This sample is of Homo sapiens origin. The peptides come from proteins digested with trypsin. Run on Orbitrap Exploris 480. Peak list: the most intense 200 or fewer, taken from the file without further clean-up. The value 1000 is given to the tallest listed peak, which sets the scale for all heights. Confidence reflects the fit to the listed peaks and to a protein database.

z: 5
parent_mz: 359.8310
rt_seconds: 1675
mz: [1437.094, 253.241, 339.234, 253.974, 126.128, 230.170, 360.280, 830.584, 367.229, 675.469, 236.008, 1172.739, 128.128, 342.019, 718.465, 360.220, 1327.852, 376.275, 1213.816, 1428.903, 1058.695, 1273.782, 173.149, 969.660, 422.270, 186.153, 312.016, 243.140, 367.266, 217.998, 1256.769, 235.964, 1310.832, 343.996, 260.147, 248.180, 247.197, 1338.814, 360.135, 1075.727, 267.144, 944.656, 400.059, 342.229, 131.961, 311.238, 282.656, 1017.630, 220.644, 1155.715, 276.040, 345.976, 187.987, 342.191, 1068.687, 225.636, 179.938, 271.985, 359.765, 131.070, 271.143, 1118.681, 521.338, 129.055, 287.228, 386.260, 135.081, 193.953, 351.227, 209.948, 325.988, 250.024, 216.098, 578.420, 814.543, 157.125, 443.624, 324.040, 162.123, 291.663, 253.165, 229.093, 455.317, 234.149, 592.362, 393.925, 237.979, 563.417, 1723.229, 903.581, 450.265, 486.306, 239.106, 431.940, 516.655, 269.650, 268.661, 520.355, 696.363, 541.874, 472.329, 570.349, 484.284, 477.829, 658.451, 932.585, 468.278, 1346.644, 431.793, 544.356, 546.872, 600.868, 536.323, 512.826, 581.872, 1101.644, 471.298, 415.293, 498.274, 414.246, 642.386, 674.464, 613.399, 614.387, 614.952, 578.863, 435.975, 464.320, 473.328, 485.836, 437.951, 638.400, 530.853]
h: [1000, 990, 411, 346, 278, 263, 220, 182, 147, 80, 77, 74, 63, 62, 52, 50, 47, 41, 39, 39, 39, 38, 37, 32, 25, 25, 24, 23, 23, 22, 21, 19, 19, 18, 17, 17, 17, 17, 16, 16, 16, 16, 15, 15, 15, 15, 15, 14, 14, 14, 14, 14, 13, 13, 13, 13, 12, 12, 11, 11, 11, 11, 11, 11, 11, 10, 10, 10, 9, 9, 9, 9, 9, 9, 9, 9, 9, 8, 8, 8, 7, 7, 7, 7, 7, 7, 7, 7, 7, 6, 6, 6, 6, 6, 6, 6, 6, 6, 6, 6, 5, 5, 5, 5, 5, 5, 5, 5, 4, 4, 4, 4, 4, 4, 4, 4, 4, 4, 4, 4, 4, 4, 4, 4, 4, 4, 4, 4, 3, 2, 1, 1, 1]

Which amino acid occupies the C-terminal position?
Lysine (K).

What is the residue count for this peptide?
A total of 9 residues.

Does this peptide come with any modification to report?
Yes, modified as follows: a TMT 6/10/11-plex tag on the N-terminus, a TMT 6/10/11-plex tag on K8 and a TMT 6/10/11-plex tag on K9.

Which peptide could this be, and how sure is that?
(tmt)-HTNNLRPK(tmt)K(tmt)
Match probability: 99%
Competing matches: nothing close

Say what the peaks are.
y1	376.275
y2^2+	367.266
y3	830.584
y6	1213.816
y7	1327.852
y8	1428.903
b1	367.229
b2	468.278
b3^2+	291.663
b4	696.363
y4-17	969.660
y5-17^2+	541.874
y7-17	1310.832
b2-18	450.265
b2-18^2+	225.636
b3-18^2+	282.656
a1	339.234
int. NNLR	498.274
whole tag	230.170
reporter	126.128
reporter	128.128

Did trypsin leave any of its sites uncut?
n = 1; after K8.

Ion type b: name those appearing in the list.
b1, b2, b3 and b4.

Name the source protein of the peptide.
Ubiquitin-ribosomal protein eL40 fusion protein (UBA52, P62987), residues 117 to 125.